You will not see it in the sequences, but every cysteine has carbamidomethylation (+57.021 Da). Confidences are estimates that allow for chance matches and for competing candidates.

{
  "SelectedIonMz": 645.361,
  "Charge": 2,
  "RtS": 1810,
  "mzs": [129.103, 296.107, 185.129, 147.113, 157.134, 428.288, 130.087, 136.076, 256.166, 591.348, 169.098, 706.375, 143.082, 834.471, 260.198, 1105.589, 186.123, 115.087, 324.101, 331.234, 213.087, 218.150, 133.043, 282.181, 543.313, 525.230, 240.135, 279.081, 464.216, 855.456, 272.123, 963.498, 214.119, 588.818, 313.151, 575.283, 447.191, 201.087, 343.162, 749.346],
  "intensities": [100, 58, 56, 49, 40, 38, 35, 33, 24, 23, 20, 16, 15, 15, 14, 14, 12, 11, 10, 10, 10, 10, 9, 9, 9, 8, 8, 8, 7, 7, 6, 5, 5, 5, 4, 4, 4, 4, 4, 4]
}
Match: IAAAEKDYPALK
Estimated confidence: secure, 99%
Mods: none
Monoisotopic mass: 1288.7027 Da
Share of listed intensity explained: 76%
Neutral mass: 1288.707 Da
Peak assignments: [(147.113, "y1"), (260.198, "y2"), (331.234, "y3"), (428.288, "y4"), (591.348, "y5"), (706.375, "y6"), (834.471, "y7"), (1105.589, "y10"), (588.818, "y11++"), (185.129, "b2"), (256.166, "b3"), (129.103, "y1-H2O"), (130.087, "y1-NH3"), (157.134, "a2"), (115.087, "int. AA-CO"), (143.082, "int. AA"), (169.098, "int. PA"), (201.087, "int. AE"), (214.119, "int. AAA"), (272.123, "int. AAE"), (282.181, "int. PAL"), (343.162, "int. AAAE"), (447.191, "int. DYPA"), (136.076, "Imm-Y")]

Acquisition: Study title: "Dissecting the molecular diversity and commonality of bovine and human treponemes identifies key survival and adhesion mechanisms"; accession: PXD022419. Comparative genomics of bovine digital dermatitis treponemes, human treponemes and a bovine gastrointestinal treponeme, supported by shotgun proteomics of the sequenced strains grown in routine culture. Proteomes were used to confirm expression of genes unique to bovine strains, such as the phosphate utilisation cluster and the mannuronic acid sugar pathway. Conditions of this sample: material: cell pellet. Digestion of the proteins employed trypsin. Spectrometer: Q Exactive.